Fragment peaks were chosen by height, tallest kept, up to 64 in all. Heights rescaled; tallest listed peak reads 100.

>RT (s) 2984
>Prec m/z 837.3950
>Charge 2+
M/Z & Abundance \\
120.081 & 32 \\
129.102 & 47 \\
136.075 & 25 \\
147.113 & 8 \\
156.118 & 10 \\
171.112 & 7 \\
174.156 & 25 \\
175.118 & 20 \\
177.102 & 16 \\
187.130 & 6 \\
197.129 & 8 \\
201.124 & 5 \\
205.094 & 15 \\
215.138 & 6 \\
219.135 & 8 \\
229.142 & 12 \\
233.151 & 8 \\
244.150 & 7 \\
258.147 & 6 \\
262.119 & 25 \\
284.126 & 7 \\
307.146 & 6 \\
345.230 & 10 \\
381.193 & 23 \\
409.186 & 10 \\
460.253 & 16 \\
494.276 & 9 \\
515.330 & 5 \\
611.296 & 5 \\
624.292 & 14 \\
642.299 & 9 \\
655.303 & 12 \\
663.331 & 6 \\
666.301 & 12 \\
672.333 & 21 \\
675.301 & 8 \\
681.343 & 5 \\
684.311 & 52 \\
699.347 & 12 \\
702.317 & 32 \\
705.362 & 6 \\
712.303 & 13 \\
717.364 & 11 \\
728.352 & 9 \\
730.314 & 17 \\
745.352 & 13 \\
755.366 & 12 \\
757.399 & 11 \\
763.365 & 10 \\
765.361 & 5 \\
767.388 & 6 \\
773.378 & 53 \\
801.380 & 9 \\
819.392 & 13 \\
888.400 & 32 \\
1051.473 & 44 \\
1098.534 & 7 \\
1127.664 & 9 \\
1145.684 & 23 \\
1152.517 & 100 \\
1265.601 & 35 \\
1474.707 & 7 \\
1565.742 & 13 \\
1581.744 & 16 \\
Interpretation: GFGFITYDTPDAVDR
Est. probability: 99%
PTMs: none
Backbone bonds with an ion: 10 of 14
Precursor neutral mass: 1672.775 Da
Explained peaks:
1152.517  y10
773.378  y7
1051.473  y9
1265.601  y11
120.081  Imm-F
888.400  y8
262.119  b3
136.075  Imm-Y
381.193  a4
672.333  y6
175.118  y1
177.102  a2
460.253  y4
205.094  b2
624.292  y11-H2O^2+
755.366  y7-H2O
655.303  y6-NH3
409.186  b4
197.129  internal-IT-H2O
171.112  internal-AV
284.126  internal-PDA
215.138  internal-IT

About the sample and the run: The digesting enzyme was trypsin.